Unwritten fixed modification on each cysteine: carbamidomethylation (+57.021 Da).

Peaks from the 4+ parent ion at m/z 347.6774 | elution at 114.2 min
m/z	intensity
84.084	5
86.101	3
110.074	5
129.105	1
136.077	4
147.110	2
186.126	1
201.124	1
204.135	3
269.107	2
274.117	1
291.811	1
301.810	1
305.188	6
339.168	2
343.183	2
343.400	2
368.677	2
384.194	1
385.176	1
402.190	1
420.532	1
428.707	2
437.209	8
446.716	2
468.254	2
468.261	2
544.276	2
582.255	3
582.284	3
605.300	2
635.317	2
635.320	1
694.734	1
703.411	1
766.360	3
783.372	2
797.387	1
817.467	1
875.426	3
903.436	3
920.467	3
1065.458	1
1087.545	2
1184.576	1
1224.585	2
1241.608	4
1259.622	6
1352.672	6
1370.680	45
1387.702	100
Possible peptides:
1. KGDTLHMHYTGK (prob. 99%)
PTMs: none
Calculated mass: 1386.6714 Da
Mass error: +6.5 ppm
Cleavages seen: 11 of 11
Peak assignments:
| m/z | ion |
|---|---|
| 1387.702 | prec |
| 437.209 | y7 2+ |
| 1259.622 | y11 |
| 305.188 | y3 |
| 110.074 | imm(H) |
| 84.084 | imm(K-NH3) |
| 1241.608 | b11 |
| 136.077 | imm(Y) |
| 204.135 | y2 |
| 920.467 | b8 |
| 903.436 | b8-NH3 |
| 766.360 | b7-NH3 |
| 1224.585 | b11-NH3 |
| 468.254 | y4 |
| 605.300 | y5 |
| 544.276 | y9 2+ |
| 368.677 | y6 2+ |
| 635.317 | b6-NH3 |
| 147.110 | y1 |
| 783.372 | b7 |
| 1087.545 | y9 |
| 343.183 | prec-H2O 4+ |
| 428.707 | y7-NH3 2+ |
| 402.190 | b4 |
| 129.105 | y1-H2O |
| 384.194 | b4-H2O |
| 420.532 | y11 3+ |
| 186.126 | b2 |
| 385.176 | b4-NH3 |
| 291.811 | y7 3+ |
| 1065.458 | b9-H2O |
| 1184.576 | b10 |

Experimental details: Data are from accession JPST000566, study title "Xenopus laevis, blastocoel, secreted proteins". Sample from Xenopus laevis. Cleavage enzyme: trypsin.